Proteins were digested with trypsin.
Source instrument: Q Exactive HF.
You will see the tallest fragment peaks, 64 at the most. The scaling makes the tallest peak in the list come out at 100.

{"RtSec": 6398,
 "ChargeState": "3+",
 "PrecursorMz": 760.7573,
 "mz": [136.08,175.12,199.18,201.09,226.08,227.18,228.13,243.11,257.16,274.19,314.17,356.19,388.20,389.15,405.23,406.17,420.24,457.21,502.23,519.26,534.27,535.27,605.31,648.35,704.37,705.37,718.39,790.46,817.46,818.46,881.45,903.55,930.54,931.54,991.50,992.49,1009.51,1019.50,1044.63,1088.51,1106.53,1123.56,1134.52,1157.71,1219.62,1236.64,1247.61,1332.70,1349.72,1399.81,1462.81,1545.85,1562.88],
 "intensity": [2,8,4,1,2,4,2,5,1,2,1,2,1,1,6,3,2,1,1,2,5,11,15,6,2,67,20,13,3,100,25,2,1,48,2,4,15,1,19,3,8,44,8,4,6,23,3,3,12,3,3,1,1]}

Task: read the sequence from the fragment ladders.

The precursor ion at m/z 760.7573 carries charge 3+, so its neutral mass is 2279.250 Da.

y series, read from the C-terminus, beginning at water plus a proton (19.018):
y1 175.12: +156.10 = R
y2 274.19: +99.07 = V
y3 405.23: +131.04 = M
y4 534.27: +129.04 = E
y5 605.31: +71.04 = A
y6 718.39: +113.08 = L/I
y7 881.45: +163.06 = Y
y8 1009.51: +128.06 = Q
y9 1123.56: +114.05 = N
y10 1236.64: +113.08 = L/I
y11 1349.72: +113.08 = L/I
y12 1462.81: +113.09 = L/I
Spacing between the final y ion and MH+: 817.45 = residues left unassigned

Take a proton (1.007) as the start and read the b series from the N-terminus:
b1 420.24: +419.23 = D with the terminal +304.21
b2 535.27: +115.03 = D
b3 648.35: +113.08 = L/I
b4 705.37: +57.02 = G
b5 818.46: +113.09 = L/I
b6 931.54: +113.08 = L/I
b7 1044.63: +113.09 = L/I
b8 1157.71: +113.08 = L/I
b10 1399.81: +242.10 = a gap that could be N + Q
b11 1562.88: +163.07 = Y

The spectrum matches [TMTpro]-DDIGIILINQYIAEMVR, whose calculated mass is 2279.252 Da. The masses do not tell L from I, so that choice is not read from the ladders.

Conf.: almost certain
Peaks accounted for: 136.08 [imm. Y], 175.12 [y1], 199.18 [int(II-CO)], 201.09 [int(AE)], 227.18 [int(II)], 228.13 [int(IN)], 243.11 [int(NQ)], 257.16 [y2-NH3], 274.19 [y2], 314.17 [int(IAE)], 356.19 [int(INQ)], 388.20 [y3-NH3], 405.23 [y3], 406.17 [int(NQY)], 420.24 [b1], 519.26 [int(INQY)], 534.27 [y4], 535.27 [b2], 605.31 [y5], 648.35 [b3], 705.37 [b4], 718.39 [y6], 790.46 [a5], 818.46 [b5], 881.45 [y7], 903.55 [a6], 931.54 [b6], 991.50 [y8-H2O], 992.49 [y8-NH3], 1009.51 [y8], 1044.63 [b7], 1106.53 [y9-NH3], 1123.56 [y9], 1157.71 [b8], 1219.62 [y10-NH3], 1236.64 [y10], 1332.70 [y11-NH3], 1349.72 [y11], 1399.81 [b10], 1462.81 [y12], 1545.85 [b11-NH3], 1562.88 [b11]